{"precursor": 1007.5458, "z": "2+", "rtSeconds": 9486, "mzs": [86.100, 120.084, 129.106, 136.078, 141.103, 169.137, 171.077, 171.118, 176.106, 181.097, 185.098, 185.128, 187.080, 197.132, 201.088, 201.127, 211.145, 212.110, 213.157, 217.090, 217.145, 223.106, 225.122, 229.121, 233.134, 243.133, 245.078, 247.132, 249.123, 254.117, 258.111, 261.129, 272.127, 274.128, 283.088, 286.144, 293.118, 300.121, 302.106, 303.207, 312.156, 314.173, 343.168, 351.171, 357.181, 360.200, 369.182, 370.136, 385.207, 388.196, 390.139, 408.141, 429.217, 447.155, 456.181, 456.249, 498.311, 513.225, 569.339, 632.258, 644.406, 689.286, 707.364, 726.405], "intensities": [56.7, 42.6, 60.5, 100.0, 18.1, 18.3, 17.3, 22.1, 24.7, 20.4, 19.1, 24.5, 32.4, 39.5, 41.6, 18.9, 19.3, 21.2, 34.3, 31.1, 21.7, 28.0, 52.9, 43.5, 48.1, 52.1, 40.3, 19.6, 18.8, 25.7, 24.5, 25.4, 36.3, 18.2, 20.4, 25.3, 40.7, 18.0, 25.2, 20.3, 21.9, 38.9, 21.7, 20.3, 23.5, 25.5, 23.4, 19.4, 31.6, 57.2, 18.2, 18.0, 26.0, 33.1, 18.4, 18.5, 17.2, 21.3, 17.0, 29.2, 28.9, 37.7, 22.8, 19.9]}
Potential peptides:
  (pyro)-QLYEDGIALAEALIDLGVK, probability 0.90
Modifications: cyclisation to pyroglutamate on the N-terminus
Chemical formula: C92H148N20O30
Mass error: +5.0 ppm
Share of listed intensity explained: 40%
Fragment annotation: 136.078 (imm. Y) | 129.106 (y1-H2O) | 388.196 (b3) | 86.100 (imm. L/I) | 225.122 (b2) | 197.132 (a2) | 314.173 (int LAE) | 689.286 (b6) | 272.127 (int AEA) | 385.207 (int ALAE) | 632.258 (b5) | 644.406 (y6) | 254.117 (int AEA-H2O) | 360.200 (a3) | 286.144 (int DGI) | 302.106 (int EDG) | 357.181 (int DGIA) | 303.207 (y3) | 390.139 (int YED-H2O) | 408.141 (int YED)

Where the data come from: Recorded for this sample: organism: Leptospira biflexa; strain: serovar Patoc strain Patoc 1 (Paris); fraction: gel section 11. Digestion protease: trypsin. Acquired on Q Exactive.